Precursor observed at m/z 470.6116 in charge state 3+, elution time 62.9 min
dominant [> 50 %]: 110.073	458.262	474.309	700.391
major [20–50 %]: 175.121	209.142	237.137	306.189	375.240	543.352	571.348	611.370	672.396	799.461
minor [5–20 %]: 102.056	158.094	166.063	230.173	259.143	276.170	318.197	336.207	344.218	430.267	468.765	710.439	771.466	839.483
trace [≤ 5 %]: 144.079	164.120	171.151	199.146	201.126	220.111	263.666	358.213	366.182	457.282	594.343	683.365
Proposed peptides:
1) (+229.16)-NNLEVHVVTR (0.99)
Mass error: +9.9 ppm | Intensity explained: 98% | Bonds covered: 9 of 9 | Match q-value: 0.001 | Stretches of unproven order: none
Ions assigned:
175.121 y1
276.170 y2
375.240 y3
474.309 y4
611.370 y5
306.189 y5²⁺
710.439 y6
839.483 y7
318.197 y8³⁺
344.218 b1
458.262 b2
571.348 b3
700.391 b4
799.461 b5
468.765 b6²⁺
158.094 y1-NH3
259.143 y2-NH3
358.213 y3-NH3
457.282 y4-NH3
594.343 y5-NH3
683.365 b4-NH3
430.267 a2
543.352 a3
672.396 a4
771.466 a5
171.151 VV-CO internal
199.146 VV internal
201.126 VT internal
209.142 VH-CO internal
237.137 VH internal
336.207 VHV internal
366.182 EVH internal
102.056 imm E
110.073 imm H
230.173 cleaved tag

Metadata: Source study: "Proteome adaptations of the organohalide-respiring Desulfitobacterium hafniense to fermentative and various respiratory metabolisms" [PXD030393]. The sample was obtained from Desulfitobacterium hafniense DCB-2. Recorded for this sample: strain: DCB-2; material: cells; extract: OFF-Gel peptide fraction; fraction: 10. The sample was digested using trypsin. Instrument = Orbitrap Fusion Lumos; fragmentation = HCD.